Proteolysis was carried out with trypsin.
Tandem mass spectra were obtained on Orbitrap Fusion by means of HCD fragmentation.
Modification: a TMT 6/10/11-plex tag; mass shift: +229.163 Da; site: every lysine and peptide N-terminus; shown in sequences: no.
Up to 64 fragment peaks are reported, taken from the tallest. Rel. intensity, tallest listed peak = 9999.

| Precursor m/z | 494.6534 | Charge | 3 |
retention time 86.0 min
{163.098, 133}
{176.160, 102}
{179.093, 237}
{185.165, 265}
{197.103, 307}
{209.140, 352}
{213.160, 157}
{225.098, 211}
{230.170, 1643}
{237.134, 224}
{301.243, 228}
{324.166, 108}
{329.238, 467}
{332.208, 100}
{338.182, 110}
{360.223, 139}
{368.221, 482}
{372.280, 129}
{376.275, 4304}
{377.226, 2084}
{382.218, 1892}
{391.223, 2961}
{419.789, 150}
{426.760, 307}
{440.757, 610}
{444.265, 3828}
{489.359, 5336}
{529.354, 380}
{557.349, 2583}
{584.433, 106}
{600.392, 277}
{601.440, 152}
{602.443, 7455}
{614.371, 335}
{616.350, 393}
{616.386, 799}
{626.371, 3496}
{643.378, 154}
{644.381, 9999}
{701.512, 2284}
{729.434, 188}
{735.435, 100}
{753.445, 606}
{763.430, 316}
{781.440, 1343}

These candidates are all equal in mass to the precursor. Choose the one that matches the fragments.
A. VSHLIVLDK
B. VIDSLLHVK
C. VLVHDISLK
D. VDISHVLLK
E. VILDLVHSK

D: VDISHVLLK. Compare the matched b and y ions: 2 for A, 5 for B, 3 for C, 12 for D and 2 for E.

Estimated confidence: 0.99
Fragment assignments: b4 (644.381), y3 (602.443), y2 (489.359), y1 (376.275), b2 (444.265), b4-H2O (626.371), b5²⁺ (391.223), b3 (557.349), y4 (701.512), b5-H2O²⁺ (382.218), cleaved tag (230.170), b5 (781.440), a4 (616.386), b6²⁺ (440.757), a5 (753.445), b1 (329.238), a3 (529.354), internal HV-CO (209.140), b5-H2O (763.430), internal SH-CO (197.103), internal VL-CO (185.165), a1 (301.243), internal HV (237.134), internal SH (225.098), internal VL (213.160), y5²⁺ (419.789), internal ISH (338.182), internal SHV (324.166), y3-H2O (584.433)